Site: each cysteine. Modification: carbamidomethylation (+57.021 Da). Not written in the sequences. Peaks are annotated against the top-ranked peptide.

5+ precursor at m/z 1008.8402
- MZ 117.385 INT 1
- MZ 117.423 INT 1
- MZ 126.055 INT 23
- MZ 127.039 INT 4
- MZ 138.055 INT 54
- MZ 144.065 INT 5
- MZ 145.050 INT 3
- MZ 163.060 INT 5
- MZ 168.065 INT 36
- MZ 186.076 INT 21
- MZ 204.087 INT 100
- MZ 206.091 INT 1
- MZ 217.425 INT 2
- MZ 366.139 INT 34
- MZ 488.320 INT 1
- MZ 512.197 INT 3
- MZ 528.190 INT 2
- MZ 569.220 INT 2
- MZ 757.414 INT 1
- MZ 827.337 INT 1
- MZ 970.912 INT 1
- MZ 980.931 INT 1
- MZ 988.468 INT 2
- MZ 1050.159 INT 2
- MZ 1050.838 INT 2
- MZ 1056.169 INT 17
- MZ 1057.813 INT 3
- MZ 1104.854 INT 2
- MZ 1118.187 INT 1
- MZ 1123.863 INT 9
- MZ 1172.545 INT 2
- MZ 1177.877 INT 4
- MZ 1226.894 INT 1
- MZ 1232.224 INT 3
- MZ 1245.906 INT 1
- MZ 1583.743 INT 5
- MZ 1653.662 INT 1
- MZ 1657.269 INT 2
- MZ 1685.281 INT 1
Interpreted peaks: none made
Top candidate: none found
Measured neutral mass: 5039.165 Da

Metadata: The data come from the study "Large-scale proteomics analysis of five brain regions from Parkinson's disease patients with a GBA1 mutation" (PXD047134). Taxon: Homo sapiens. Experimental condition: material: brain tissue; clinical group: idiopathic Parkinson's disease. Digestion of the proteins employed trypsin. The peptide ions were fragmented by HCD; the mass spectrometer was Q Exactive HF.